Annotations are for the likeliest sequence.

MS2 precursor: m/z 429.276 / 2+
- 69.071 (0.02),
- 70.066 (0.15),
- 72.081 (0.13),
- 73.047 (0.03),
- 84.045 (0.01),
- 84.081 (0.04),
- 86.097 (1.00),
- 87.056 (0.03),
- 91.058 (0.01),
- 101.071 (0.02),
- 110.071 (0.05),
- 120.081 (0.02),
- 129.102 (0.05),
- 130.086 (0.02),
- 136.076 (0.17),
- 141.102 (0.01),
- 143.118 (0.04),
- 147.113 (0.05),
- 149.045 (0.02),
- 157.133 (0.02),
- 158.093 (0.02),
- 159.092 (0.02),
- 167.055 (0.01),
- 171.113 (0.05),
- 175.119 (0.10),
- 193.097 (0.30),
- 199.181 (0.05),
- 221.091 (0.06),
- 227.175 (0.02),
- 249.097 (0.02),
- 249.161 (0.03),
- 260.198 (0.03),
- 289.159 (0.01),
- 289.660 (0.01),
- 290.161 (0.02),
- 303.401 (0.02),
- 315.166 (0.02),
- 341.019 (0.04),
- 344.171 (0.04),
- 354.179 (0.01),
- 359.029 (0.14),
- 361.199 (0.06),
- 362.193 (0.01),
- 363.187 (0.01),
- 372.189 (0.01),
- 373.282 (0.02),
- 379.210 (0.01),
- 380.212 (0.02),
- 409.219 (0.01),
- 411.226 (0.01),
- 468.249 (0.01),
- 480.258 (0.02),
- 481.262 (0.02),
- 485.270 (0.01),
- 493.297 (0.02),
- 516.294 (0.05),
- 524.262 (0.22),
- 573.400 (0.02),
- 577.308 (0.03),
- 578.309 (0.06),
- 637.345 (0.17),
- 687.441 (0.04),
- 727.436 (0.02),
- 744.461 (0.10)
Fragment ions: 147.113 is y1 +K, 260.198 is y2 +L, 373.282 is y3 +L, 573.400 is y5 +SL, 687.441 is y6 +N, 744.461 is y7 +G, 171.113 is b2 +LG, 372.189 is b4 +NS, 485.270 is b5 +L, 129.102 is y1-H2O, 130.086 is y1-NH3, 727.436 is y7-NH3, 354.179 is b4-H2O, 468.249 is b5-NH3, 143.118 is a2, 315.166 is internal NSL, 84.081 is imm K-NH3, 86.097 is imm L/I, 87.056 is imm N
First choice: LGNSLLLK - 0.99
Modified residues: none
Elemental formula: C39H72N10O11
Calculated monoisotopic mass: 856.5382 Da
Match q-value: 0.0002
Protein: Cleavage and polyadenylation specificity factor subunit 1 (CPSF1, Q10570)
Residues: 388-395
Organism: Homo sapiens
Stretches of unproven order: none

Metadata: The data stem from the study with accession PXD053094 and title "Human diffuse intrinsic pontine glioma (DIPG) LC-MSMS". Biological source: Homo sapiens. The study examines how H3.3K27M oncohistones drive CREB5/ID1 expression to sustain stem-like states in diffuse intrinsic pontine glioma cells, and how CREB5 cooperates with BRG1. Flag-tag immunoprecipitation coupled with mass spectrometry was used to identify interaction partners of a Flag-tagged bait, compared with an empty-vector control. Whole-cell lysates of DIPG cells immunoprecipitated with anti-Flag affinity gel, eluates run on SDS-PAGE, Coomassie-stained bands excised, in-gel digested and analysed by LC-MS/MS on a Q Exactive HF; database search against human UniProt at 1% FDR. Conditions of this sample: material: anti-Flag immunoprecipitate from whole-cell lysate; extract: Flag affinity pull-down, SDS-PAGE gel bands. Peptides were produced with trypsin as the protease. Instrument: Q Exactive HF; fragmentation: HCD.